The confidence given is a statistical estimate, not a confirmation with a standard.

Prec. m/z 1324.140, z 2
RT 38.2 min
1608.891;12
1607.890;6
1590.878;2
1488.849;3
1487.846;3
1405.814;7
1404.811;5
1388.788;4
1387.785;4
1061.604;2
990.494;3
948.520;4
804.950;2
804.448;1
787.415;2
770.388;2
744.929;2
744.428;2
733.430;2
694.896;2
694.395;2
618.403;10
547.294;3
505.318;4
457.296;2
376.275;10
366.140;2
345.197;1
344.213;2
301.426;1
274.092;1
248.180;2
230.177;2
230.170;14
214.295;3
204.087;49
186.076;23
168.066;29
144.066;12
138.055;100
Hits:
- (tmt)-NISQDLEK(tmt) with an N-glycan of about 1241 Da, composition not settled, taking the precursor as the M+1 isotope peak (90%)
Peaks accounted for:
1608.891;12 <unknown>
1607.890;6 <Y1+>
1590.878;2 <unknown>
1488.849;3 <unknown>
1487.846;3 <unknown>
1405.814;7 <Y0+ M+1>
1404.811;5 <Y0+>
1388.788;4 <unknown>
1387.785;4 <unknown>
1061.604;2 <y7+>
990.494;3 <unknown>
948.520;4 <y6+>
804.950;2 <Y1++ M+1>
804.448;1 <Y1++>
787.415;2 <b5+>
770.388;2 <b5-NH3+>
744.929;2 <unknown>
744.428;2 <unknown>
733.430;2 <y4+>
694.896;2 <unknown>
694.395;2 <unknown>
618.403;10 <y3+>
547.294;3 <unknown>
505.318;4 <y2+>
457.296;2 <b2+>
376.275;10 <y1+>
366.140;2 <HexHexNAc>
345.197;1 <unknown>
344.213;2 <b1+>
301.426;1 <unknown>
274.092;1 <unknown>
248.180;2 <unknown>
230.177;2 <unknown>
230.170;14 <cleaved tag>
214.295;3 <unknown>
204.087;49 <HexNAc>
186.076;23 <HexNAc-H2O>
168.066;29 <HexNAc-2H2O>
144.066;12 <HexNAc fragment>
138.055;100 <HexNAc fragment>

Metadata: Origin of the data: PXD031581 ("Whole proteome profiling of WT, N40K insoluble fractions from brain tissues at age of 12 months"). Sample: Mus musculus. The sample: run type: fraction series; material: hippocampus; time: 12 months of age; extract: RIPA-insoluble fraction (8 M urea, 2% SDS); tmt mix: wild type and N40K transgenic; fraction: 34. Enzyme: trypsin. Spectra were acquired by HCD fragmentation; the instrument was Q Exactive HF.